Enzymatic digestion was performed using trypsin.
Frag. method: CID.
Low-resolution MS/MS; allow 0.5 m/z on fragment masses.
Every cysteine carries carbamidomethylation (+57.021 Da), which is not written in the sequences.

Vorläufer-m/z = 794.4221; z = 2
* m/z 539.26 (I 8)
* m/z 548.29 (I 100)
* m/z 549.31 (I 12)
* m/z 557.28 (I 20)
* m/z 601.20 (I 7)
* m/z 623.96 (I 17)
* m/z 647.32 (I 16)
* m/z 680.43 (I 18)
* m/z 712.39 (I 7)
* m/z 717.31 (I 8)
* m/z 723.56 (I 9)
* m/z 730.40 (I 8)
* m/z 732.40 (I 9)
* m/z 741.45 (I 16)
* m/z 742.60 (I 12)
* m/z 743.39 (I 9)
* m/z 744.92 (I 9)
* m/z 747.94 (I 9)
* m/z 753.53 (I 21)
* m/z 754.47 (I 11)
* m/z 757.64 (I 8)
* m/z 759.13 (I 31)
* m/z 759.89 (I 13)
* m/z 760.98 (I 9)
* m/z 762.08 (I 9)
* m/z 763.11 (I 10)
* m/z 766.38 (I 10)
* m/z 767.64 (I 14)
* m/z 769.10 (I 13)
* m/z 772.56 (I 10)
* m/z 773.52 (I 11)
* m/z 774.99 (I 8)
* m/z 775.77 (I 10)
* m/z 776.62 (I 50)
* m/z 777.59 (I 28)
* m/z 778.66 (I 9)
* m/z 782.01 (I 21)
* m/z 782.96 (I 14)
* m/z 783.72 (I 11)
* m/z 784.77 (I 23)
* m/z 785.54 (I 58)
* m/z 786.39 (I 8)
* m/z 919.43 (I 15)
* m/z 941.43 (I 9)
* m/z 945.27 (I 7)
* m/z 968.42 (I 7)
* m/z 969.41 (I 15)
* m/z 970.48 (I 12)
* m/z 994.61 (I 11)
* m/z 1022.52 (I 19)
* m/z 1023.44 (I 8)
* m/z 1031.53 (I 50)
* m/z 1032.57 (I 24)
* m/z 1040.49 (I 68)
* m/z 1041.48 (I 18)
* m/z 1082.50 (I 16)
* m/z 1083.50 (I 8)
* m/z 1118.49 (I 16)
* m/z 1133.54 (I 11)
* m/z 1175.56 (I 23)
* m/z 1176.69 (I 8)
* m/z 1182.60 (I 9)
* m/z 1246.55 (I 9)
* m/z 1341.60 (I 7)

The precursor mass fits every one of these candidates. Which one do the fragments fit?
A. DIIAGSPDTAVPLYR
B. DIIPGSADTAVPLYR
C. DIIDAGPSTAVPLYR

Option A.

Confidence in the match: 99%
Peak annotations: b6-H2O at 539.26; y4 at 548.29; y4 isotope at 549.31; b6 at 557.28; y12++ at 623.96; y5 at 647.32; y13++ at 680.43; precursor-H2O++ at 785.54; b10 at 941.43; b11-H2O at 1022.52; b11-H2O isotope at 1023.44; y9 at 1031.53; y9 isotope at 1032.57; b11 at 1040.49; b11 isotope at 1041.48; y10 at 1118.49; y11 at 1175.56; y11 isotope at 1176.69; y12 at 1246.55; y13-H2O at 1341.60